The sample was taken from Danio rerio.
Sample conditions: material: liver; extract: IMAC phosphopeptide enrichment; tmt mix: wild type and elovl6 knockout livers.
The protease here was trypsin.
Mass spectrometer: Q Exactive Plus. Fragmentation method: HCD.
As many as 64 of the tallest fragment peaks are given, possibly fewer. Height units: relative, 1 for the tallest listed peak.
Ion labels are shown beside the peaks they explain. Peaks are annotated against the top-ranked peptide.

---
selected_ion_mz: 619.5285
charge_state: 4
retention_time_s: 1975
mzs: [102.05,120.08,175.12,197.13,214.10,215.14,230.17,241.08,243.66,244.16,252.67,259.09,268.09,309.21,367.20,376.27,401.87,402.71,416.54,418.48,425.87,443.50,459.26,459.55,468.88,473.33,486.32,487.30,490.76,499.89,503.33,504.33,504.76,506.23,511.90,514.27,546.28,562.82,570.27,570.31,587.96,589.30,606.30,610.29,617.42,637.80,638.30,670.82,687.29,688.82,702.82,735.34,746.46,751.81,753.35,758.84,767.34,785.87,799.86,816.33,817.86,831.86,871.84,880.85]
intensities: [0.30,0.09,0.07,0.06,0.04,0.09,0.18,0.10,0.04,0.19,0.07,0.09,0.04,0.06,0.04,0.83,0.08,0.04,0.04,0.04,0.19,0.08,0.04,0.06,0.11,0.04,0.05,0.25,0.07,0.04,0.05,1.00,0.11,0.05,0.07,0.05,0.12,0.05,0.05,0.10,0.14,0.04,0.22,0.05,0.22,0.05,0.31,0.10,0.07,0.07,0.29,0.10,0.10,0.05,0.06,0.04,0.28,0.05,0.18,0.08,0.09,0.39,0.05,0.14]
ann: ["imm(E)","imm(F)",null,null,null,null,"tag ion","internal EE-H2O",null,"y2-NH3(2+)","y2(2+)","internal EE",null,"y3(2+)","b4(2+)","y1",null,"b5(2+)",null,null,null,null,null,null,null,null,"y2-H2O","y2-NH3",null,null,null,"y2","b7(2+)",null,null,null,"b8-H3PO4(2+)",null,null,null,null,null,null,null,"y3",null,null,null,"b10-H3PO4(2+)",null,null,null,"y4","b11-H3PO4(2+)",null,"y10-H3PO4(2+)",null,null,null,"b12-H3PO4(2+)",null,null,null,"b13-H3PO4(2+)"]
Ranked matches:
* [TMT6plex]-RM[Oxidation]EAAGFT[Phospho]S[Phospho]DEEEIQK[TMT6plex] | 99%
Chemical formula: C92[13C]8H163N23[15N]2O41P2S; Theoretical neutral mass: 2474.0843 Da; Share of listed intensity explained: 51%; Cleavages seen: 7 of 15; Protein match: Protein canopy homolog 3 (cnpy3, A3KNS2); Taxon: Danio rerio; Observed mass: 2474.085 Da